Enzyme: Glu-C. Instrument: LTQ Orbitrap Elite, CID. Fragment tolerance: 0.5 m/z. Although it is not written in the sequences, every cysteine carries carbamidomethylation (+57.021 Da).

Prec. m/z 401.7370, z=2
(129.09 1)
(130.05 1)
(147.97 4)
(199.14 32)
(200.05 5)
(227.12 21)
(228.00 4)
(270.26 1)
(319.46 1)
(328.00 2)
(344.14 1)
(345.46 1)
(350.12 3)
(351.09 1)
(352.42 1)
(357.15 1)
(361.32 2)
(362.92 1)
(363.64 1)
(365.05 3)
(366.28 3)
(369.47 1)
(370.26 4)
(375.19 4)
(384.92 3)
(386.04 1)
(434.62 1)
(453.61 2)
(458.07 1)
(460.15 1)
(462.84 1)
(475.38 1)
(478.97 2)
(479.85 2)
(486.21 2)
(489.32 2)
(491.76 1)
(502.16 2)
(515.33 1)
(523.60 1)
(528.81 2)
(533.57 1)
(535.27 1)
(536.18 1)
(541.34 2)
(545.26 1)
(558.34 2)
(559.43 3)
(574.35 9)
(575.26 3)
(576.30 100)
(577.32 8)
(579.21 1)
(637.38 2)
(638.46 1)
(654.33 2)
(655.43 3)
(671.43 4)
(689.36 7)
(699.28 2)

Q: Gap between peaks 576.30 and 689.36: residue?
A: Spacing 113.06 -> leucine or isoleucine (L/I), residue mass 113.08.

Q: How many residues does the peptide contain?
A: Peptide length = 7 residues.

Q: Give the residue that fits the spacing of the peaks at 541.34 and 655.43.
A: The residue mass of asparagine (N) is 114.04, which matches the gap of 114.09.

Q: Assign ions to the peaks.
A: 147.97 is y1 +E; 576.30 is y5; 689.36 is y6 +L; 227.12 is b2 +LL; 541.34 is b5 +SKV; 655.43 is b6 +N; 558.34 is y5-H2O; 671.43 is y6-H2O; 637.38 is b6-H2O; 199.14 is a2; 577.32 is y5+i

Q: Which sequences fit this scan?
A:
1) LLSKVNE - 99%

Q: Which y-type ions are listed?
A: y1, y5 and y6.

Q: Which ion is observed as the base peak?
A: That's y5 at m/z 576.30, in other words the last 5 residues (SKVNE), charge 1+.

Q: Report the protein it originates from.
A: TPR repeat protein oca3 (oca3, O60110), residues 236 to 242; the same sequence is also encoded elsewhere (other genes: 1).